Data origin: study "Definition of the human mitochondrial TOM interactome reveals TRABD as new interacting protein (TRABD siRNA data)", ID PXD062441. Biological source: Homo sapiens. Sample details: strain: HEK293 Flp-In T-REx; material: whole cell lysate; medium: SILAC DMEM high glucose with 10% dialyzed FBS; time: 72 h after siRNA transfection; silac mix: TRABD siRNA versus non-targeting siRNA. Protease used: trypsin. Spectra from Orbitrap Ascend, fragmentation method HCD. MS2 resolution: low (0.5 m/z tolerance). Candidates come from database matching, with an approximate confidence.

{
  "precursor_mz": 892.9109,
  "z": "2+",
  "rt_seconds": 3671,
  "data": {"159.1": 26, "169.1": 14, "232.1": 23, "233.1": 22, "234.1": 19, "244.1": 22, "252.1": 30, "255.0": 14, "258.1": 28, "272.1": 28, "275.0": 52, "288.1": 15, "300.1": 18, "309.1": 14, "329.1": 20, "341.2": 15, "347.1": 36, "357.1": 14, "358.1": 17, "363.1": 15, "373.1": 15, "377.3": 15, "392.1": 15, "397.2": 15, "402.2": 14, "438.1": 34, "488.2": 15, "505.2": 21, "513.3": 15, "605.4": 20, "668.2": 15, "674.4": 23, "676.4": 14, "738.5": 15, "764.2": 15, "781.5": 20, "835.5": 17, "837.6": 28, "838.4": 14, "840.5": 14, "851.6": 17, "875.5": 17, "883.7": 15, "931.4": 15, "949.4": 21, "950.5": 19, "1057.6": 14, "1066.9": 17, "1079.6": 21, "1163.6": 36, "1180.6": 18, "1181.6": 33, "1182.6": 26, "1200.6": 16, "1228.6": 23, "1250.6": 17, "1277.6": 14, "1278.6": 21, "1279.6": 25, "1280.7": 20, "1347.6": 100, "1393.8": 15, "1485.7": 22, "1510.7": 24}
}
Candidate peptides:
- NC(cam)YPSPLNYYNFPK(+8): 99%
Mods: carbamidomethylation on C2 and a heavy SILAC label on K14 | Elemental formula: C77[13C]6H113N17[15N]2O23S | Calculated mass: 1783.8119 Da | Error: -2.6 ppm | Backbone bonds with an ion: 7 of 13 | Measured neutral mass: 1783.807 Da | Residues the ladder does not order: N1-C2, P6-Y9, N11-F12, P13-K14
Matched peaks:
252.1	y(2)
258.1	b(2)-NH3
275.0	b(2)
438.1	b(3)
513.3	y(4)
674.4	y(11)^2
676.4	y(5)
1163.6	y(9)
1250.6	y(10)
1347.6	y(11)
1510.7	y(12)